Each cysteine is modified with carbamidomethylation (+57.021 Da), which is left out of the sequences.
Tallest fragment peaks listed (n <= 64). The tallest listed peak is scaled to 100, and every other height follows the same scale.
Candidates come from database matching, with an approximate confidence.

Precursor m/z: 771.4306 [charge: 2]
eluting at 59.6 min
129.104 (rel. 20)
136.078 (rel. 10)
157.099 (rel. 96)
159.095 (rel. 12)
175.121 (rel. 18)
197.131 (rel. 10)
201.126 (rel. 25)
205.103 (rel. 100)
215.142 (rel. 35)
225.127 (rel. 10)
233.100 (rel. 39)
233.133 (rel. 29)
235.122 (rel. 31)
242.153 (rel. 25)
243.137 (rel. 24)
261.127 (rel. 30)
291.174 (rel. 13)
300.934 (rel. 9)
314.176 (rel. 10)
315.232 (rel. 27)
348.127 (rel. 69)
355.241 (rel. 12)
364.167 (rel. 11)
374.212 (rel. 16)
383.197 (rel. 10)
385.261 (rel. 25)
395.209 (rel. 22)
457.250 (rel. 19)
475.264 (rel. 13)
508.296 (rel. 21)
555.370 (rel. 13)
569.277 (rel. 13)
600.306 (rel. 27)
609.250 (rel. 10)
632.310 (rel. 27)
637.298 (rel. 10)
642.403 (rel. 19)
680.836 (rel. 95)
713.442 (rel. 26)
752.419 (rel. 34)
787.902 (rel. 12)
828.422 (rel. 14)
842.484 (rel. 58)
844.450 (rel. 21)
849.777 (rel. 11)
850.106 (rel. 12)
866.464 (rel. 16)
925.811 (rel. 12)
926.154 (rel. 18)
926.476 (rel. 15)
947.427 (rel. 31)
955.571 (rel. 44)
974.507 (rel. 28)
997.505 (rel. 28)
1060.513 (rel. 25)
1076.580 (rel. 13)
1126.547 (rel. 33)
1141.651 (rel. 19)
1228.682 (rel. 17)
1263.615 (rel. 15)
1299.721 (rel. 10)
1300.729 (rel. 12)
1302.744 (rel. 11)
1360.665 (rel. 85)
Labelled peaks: [(159.095, "immonium W"), (175.121, "y_1"), (215.142, "a_2"), (225.127, "b_2-18"), (243.137, "b_2"), (314.176, "b_3"), (383.197, "b_4-18"), (385.261, "y_3"), (555.370, "y_5"), (569.277, "b_5-18"), (642.403, "y_6"), (713.442, "y_7"), (842.484, "y_8"), (955.571, "y_9"), (1141.651, "y_10"), (1228.682, "y_11"), (1299.721, "y_12"), (1300.729, "y_12 isotope")]
Assignment: ELASWIEASGLPIR
Assignment confidence: 0.99
Runners-up: none
Molecular formula: C70H112N18O21
Bonds covered: 10 of 13
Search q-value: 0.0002
Source protein: Arsenate reductase family protein (RAK27_00465, A0AAW9JY41)
Organism: Carnobacterium maltaromaticum
Order not shown by the fragments: E1-L2, G10-L11, P12-I13

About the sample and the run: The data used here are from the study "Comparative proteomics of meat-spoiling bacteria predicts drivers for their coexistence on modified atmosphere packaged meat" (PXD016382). Experimental condition: material: bacterial cells; medium: meat simulation medium; time: exponential growth phase. The enzyme used for digestion was trypsin. Instrument: Q Exactive HF-X (fragmentation by HCD).